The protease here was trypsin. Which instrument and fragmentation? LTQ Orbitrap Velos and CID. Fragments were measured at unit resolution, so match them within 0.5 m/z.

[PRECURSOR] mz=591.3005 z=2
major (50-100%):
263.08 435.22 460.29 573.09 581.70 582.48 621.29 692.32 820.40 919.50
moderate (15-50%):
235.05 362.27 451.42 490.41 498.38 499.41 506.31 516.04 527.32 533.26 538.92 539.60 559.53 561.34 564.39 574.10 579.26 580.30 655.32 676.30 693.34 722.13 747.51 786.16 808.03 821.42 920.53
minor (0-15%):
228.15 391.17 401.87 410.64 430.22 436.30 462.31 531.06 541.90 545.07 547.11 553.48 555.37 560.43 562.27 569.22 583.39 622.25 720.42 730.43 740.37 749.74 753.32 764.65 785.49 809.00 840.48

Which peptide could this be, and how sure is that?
{"VYVQADAPYR": 0.99}

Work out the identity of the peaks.
mz,ion
235.05,a2
263.08,b2
362.27,b3
435.22,y3
436.30,y3 iso1
460.29,y8(2+)
462.31,a4
490.41,b4
506.31,y4
541.90,y9(2+)
561.34,b5
562.27,b5 iso1
582.48,precursor-H2O(2+)
621.29,y5
622.25,y5 iso1
676.30,b6
692.32,y6
693.34,y6 iso1
730.43,b7-NH3
747.51,b7
820.40,y7
821.42,y7 iso1
919.50,y8
920.53,y8 iso1

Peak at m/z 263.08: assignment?
The peak at m/z 263.08 is b2: the first 2 residues (VY), charge 1+.

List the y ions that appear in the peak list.
y3, y4, y5, y6, y7, y8 and y9.

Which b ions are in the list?
b2, b3, b4, b5, b6 and b7.